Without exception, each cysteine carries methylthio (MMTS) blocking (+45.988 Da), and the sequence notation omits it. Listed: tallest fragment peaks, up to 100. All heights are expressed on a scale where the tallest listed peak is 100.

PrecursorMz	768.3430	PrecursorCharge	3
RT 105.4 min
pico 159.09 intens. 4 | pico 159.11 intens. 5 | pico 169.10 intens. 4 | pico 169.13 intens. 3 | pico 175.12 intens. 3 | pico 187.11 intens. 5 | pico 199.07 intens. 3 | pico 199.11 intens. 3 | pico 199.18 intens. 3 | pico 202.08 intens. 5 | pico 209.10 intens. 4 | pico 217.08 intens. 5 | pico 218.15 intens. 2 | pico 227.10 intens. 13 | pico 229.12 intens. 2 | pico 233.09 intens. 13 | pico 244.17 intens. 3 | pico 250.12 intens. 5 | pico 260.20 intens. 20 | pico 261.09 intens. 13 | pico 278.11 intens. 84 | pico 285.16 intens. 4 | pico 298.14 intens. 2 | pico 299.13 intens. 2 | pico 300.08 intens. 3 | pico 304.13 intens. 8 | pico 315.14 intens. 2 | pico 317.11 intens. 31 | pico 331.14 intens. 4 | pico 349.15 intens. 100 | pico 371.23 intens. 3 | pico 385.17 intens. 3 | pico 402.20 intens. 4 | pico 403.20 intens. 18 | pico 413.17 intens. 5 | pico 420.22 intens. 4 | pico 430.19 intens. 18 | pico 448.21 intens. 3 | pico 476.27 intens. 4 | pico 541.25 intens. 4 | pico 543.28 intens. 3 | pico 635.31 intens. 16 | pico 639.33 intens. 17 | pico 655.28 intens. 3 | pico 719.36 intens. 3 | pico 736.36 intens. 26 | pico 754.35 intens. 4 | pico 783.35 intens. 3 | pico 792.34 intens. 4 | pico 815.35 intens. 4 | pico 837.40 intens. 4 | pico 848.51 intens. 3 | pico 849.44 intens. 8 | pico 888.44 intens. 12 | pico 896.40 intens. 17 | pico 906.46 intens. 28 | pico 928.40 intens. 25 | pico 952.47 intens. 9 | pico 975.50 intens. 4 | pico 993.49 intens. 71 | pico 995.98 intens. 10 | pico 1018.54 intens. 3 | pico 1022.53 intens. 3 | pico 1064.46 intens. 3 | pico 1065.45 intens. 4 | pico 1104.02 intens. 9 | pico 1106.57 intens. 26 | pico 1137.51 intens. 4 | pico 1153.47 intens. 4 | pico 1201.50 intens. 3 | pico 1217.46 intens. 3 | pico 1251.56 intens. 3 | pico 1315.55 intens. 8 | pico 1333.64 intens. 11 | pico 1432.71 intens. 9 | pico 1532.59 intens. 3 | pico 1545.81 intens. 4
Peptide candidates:
* YNAVPEWQNHYM[Oxidation]DYSELK, probability 0.99
Modifications: oxidation on M12
Formula: C104H143N25O33S
Theoretical neutral mass: 2302.0001 Da
Precursor error: +3.1 ppm
Matched intensity: 50%
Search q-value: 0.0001
Protein: Low-affinity phosphate transporter PHO90 (PHO90, P39535)
Observed mass: 2302.007 Da
Stretches of unproven order: Y1-N2, P5-E6, W7-Q8, Y11-M12, S15-E16, L17-K18
Fragment matches: 159.09: imm(W); 199.07: internal-SE-H2O; 199.11: internal-PE-CO; 217.08: internal-SE; 227.10: internal-PE; 250.12: a2; 260.20: y2; 261.09: b2-NH3; 278.11: b2; 285.16: internal-NAV; 315.14: internal-WQ; 331.14: b3-H2O; 349.15: b3; 371.23: y3-H2O; 420.22: a4; 448.21: b4; 476.27: y4; 639.33: y5; 655.28: internal-PEWQN; 736.36: y6-H2O; 754.35: y6; 783.35: y12-CH4SO²⁺; 792.34: internal-PEWQNH; 815.35: y12²⁺; 896.40: y14-CH4SO²⁺; 928.40: y14²⁺; 1064.46: y8; 1137.51: y9-CH4SO; 1201.50: y9; 1251.56: y10-CH4SO; 1315.55: y10

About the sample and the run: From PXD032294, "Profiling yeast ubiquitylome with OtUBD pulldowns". Sampled organism(s): Saccharomyces cerevisiae. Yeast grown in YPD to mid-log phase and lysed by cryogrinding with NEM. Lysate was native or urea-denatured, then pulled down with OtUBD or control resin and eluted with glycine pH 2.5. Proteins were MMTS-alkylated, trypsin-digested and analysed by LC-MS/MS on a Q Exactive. Sample details: material: whole cell lysate, affinity pulldown eluate; medium: YPD; time: mid-exponential phase. Digestion of the proteins employed trypsin. Analysis was carried out on Q Exactive.